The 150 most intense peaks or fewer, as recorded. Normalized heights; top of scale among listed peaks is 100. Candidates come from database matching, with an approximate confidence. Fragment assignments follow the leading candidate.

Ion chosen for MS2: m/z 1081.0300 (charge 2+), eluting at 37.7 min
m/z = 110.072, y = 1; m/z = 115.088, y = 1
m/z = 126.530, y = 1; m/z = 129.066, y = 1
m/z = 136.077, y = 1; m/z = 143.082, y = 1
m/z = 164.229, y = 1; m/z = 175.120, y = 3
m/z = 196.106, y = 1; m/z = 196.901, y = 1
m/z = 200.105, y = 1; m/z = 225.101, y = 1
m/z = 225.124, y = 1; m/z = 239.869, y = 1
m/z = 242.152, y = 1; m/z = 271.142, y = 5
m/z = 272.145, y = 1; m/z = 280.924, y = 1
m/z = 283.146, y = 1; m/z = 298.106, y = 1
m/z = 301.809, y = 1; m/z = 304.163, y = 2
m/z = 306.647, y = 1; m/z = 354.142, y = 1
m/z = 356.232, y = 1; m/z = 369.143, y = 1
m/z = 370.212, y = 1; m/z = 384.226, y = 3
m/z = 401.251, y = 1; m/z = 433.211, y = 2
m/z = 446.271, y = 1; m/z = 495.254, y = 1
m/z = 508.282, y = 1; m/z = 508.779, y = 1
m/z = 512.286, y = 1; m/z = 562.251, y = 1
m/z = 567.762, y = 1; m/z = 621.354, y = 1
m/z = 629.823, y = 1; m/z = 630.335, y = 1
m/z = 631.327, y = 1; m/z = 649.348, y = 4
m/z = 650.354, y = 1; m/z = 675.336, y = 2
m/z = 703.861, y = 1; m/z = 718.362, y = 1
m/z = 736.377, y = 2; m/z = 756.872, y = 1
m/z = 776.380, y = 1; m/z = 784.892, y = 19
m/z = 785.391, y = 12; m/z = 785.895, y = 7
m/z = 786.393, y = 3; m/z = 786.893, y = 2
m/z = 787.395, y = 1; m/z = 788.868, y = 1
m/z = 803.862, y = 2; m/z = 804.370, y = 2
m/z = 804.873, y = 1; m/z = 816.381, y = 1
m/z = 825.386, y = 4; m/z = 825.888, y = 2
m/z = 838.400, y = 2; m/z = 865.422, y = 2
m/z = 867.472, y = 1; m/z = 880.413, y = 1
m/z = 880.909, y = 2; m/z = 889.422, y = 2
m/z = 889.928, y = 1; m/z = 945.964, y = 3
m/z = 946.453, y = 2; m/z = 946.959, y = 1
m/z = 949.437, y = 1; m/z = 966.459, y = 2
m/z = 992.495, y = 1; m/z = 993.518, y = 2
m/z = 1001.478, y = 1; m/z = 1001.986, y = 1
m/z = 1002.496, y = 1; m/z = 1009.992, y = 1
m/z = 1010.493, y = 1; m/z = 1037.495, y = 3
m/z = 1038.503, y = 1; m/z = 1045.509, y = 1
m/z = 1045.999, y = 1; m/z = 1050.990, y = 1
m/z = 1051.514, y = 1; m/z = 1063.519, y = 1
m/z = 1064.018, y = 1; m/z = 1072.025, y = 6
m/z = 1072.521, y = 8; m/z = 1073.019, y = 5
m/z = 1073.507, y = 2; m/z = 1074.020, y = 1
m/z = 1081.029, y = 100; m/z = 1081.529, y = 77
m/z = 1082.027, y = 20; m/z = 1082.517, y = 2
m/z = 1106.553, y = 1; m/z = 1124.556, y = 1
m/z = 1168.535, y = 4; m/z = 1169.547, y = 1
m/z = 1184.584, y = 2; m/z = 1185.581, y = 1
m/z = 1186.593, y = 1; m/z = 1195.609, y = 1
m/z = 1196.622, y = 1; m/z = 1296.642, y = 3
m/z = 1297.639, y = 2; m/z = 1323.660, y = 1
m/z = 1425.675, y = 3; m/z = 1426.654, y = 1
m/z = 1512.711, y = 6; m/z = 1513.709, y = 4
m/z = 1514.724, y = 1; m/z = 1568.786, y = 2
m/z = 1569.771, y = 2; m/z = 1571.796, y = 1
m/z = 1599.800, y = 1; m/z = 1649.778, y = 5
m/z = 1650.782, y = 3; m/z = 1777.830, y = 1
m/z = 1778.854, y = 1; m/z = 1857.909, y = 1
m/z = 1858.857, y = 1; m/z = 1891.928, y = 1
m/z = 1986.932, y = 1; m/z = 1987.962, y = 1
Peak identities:
y1 175.120
y2 304.163
y3 433.211
y4 562.251
y5 675.336
y6 838.400
y7 966.459
y8 1037.495
y9 1168.535
y10 1296.642
y11 1425.675
y12 1512.711
y13 1649.778
y13^2+ 825.386
y14 1777.830
y14^2+ 889.422
y15^2+ 945.964
y16^2+ 1009.992
y17^2+ 1045.509
b2 143.082
b3 271.142
b4 384.226
b5 512.286
b6 649.348
b7 736.377
b8 865.422
b9 993.518
b10 1124.556
b11 1195.609
b12 1323.660
b14 1599.800
b16 1857.909
b17 1986.932
y7-NH3 949.437
y13-H2O^2+ 816.381
y14-H2O^2+ 880.413
y14-NH3^2+ 880.909
y16-NH3^2+ 1001.478
b5-NH3 495.254
b6-H2O 631.327
b7-H2O 718.362
b10-H2O 1106.553
a2 115.088
a4 356.232
a6 621.354
precursor-H2O^2+ 1072.025
precursor^2+ 1081.029
internal-AQ 200.105
internal-HS 225.101
internal-QL 242.152
internal-HSE 354.142
internal-QLQ 370.212
imm H 110.072
imm Y 136.077
b3 iso1 272.145
b6 iso1 650.354
y13^2+ iso1 825.888
y14^2+ iso1 889.928
y16-NH3^2+ iso1 1001.986
y16-NH3^2+ iso2 1002.496
y16^2+ iso1 1010.493
y8 iso1 1038.503
precursor-H2O^2+ iso1 1072.521
precursor-H2O^2+ iso2 1073.019
precursor^2+ iso1 1081.529
precursor^2+ iso2 1082.027
y9 iso1 1169.547
b11 iso1 1196.622
y10 iso1 1297.639
y12 iso1 1513.709
y12 iso2 1514.724
y13 iso1 1650.782
Candidate: AAQLQHSEKMAQYLEEER (prob. 99%)
Mods: none | Monoisotopic mass: 2160.0270 Da | Backbone bonds with an ion: 17 of 17 | Protein match: Coiled-coil domain-containing protein 6 (CCDC6, Q16204) | Location: 278-295 | Protein's organism: Homo sapiens | Measured neutral mass: 2160.045 Da

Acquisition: Biological source: Homo sapiens. Cleaved with trypsin. Fragmentation was carried out by HCD.